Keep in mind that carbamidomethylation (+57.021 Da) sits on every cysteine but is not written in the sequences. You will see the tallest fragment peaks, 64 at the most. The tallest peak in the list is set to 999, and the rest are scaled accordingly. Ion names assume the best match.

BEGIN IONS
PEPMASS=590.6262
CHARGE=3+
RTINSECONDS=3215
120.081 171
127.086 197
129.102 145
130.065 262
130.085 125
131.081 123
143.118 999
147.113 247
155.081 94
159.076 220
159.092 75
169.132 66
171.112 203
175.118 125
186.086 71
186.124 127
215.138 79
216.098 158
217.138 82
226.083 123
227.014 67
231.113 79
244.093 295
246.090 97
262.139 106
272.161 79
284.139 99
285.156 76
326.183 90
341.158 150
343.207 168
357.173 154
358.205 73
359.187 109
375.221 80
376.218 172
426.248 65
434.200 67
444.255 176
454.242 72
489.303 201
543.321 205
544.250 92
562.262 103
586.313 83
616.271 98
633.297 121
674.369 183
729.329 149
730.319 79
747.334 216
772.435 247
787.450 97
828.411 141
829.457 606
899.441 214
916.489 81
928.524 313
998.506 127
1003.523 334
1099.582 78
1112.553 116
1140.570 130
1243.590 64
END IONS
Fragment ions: y1-H2O (129.102), y1-NH3 (130.085), a2 (143.118), y1 (147.113), b2 (171.112), y2 (262.139), b3 (285.156), y3 (375.221), y7 (899.441), y8 (998.506), y9 (1112.553), y10 (1243.590)
Peptide matches: {"GLNELMNVCQHVLDK": "99%"}
Elemental formula: C74H124N22O24S2
Monoisotopic mass: 1768.8600 Da
Precursor mass error: -1.8 ppm
Explained intensity: 25%
Backbone bonds with an ion: 9 of 14
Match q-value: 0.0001
From protein: DNA-directed RNA polymerases I and III subunit RPAC2 (POLR1D, P0DPB6)
Position in protein: 99-113
Precursor neutral mass: 1768.857 Da
Order taken from the database: G1-L2, E4-L5, C9-V12

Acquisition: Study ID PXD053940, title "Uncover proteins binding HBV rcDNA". In terms of species, the sample is from Homo sapiens. Protease for the digest: trypsin. Fragment spectra were generated by HCD and measured on Orbitrap Exploris 480.